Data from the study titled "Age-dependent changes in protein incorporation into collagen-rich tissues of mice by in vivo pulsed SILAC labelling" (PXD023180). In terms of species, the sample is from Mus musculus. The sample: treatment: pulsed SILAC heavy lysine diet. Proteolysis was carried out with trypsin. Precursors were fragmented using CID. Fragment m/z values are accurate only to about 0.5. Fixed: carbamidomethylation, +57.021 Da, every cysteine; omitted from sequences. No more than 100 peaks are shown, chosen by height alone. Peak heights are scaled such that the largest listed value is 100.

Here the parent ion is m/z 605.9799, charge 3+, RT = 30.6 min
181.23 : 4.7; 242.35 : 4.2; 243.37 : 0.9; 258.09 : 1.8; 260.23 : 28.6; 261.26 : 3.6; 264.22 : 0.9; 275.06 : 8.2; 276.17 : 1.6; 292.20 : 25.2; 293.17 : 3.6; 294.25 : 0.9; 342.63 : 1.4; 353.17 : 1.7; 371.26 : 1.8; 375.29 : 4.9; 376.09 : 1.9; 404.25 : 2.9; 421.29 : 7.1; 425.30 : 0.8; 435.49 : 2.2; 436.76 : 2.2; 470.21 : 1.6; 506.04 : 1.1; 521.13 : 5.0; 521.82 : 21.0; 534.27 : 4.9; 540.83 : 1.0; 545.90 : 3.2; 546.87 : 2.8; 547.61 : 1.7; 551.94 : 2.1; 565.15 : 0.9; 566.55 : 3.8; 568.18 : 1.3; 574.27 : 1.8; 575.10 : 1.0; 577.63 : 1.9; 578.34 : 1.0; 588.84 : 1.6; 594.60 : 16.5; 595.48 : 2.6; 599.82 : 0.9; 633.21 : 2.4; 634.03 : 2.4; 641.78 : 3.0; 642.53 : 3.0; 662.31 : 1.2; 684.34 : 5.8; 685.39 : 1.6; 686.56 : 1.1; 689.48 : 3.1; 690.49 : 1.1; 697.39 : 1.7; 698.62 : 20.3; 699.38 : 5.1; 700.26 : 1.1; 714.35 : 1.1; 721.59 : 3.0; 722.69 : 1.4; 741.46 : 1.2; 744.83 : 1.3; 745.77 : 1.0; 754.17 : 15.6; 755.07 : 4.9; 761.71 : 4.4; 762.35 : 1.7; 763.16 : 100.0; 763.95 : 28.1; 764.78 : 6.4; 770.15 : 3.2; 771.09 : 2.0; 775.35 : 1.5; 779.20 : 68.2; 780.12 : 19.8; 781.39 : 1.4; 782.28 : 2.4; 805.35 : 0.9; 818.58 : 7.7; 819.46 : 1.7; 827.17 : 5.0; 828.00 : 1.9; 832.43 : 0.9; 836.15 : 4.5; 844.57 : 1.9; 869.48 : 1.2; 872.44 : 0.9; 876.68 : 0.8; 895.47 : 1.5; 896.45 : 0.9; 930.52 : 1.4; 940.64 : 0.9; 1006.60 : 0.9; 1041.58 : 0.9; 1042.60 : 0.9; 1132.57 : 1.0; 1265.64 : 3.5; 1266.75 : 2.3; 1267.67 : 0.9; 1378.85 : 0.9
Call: YQELQITAGKHGDDLK, confident, 99%
Calculated mass: 1814.9163 Da
Error: +0.9 ppm
Intensity explained: 56%
Bond coverage: 7 of 15
Organism: Mus musculus
Order not shown by the fragments: Y1-Q2, Q5-A8, G9-K10, H11-D13, L15-K16
What each peak is: 260.23 y2; 275.06 b2-17; 292.20 b2; 375.29 y3; 404.25 b3-17; 421.29 b3; 435.49 y8^2; 534.27 b4; 684.34 y6; 685.39 y6 13C; 689.48 y13-18^2; 698.62 y13^2; 721.59 b13^2; 754.17 y14-18^2; 763.16 y14^2; 779.20 b14^2; 1265.64 y12-17; 1266.75 y12-17 13C